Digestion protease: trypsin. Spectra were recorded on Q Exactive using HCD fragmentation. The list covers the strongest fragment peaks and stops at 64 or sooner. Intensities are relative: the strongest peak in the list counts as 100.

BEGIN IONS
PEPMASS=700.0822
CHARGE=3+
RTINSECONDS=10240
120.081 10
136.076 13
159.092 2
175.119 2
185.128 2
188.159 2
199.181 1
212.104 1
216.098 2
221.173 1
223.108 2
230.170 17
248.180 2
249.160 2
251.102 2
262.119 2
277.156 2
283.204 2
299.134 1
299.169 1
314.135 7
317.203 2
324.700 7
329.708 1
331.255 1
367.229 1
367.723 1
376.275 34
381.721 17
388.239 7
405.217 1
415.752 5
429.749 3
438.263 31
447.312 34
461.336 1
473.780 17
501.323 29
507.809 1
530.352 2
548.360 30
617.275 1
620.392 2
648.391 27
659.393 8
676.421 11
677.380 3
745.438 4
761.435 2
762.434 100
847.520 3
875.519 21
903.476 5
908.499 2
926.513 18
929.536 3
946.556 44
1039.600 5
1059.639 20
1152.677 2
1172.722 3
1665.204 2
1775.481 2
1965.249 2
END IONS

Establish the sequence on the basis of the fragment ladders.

With a charge of 3+, the precursor at m/z 700.0822 amounts to 2097.225 Da as a neutral molecule.

The y series is read from the C-terminus and starts from water plus a proton (19.018):
y1 376.275: +357.257 = K(+229.16)
y2 447.312: +71.037 = A
y3 548.360: +101.048 = T
y4 676.421: +128.061 = Q
y6 926.513: +250.092 = a gap consistent with S + Y
y7 1039.600: +113.087 = L/I
y8 1152.677: +113.077 = L/I
Between the last y ion and the whole peptide (MH+): 945.56 = unidentified residues

b series, read from the N-terminus, beginning at a proton (1.007):
b1 317.203: +316.196 = S with the terminal +229.16
b2 388.239: +71.036 = A
b3 501.323: +113.084 = L/I
b4 648.391: +147.068 = F
b5 762.434: +114.043 = N
b6 875.519: +113.085 = L/I
b7 946.556: +71.037 = A
b8 1059.639: +113.083 = L/I
b9 1172.722: +113.083 = L/I

Sequence with mass gaps: [TMT6plex]-SALFNLALL<gap 250.092>QTAK[TMT6plex]. L = Leu or Ile.

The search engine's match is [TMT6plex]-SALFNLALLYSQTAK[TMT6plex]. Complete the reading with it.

Gap 250.092 -> YS (250.095)
Peptide mass: 2097.224 Da (calculated).

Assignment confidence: 99%
Labelled peaks: 120.081 [F immonium] | 136.076 [Y immonium] | 185.128 [AL internal] | 216.098 [SQ internal] | 223.108 [YS-28 internal] | 230.170 [intact tag] | 249.160 [LY-28 internal] | 251.102 [YS internal] | 262.119 [FN internal] | 277.156 [LY internal] | 299.169 [NLA internal] | 317.203 [b(1)] | 329.708 [y(4)-18^2] | 376.275 [y(1)] | 388.239 [b(2)] | 447.312 [y(2)] | 501.323 [b(3)] | 530.352 [y(3)-18] | 548.360 [y(3)] | 620.392 [a(4)] | 648.391 [b(4)] | 659.393 [y(4)-17] | 676.421 [y(4)] | 745.438 [y(5)-18] | 762.434 [b(5)] | 847.520 [a(6)] | 875.519 [b(6)] | 908.499 [y(6)-18] | 926.513 [y(6)] | 929.536 [b(7)-17] | 946.556 [b(7)] | 1039.600 [y(7)] | 1059.639 [b(8)] | 1152.677 [y(8)] | 1172.722 [b(9)]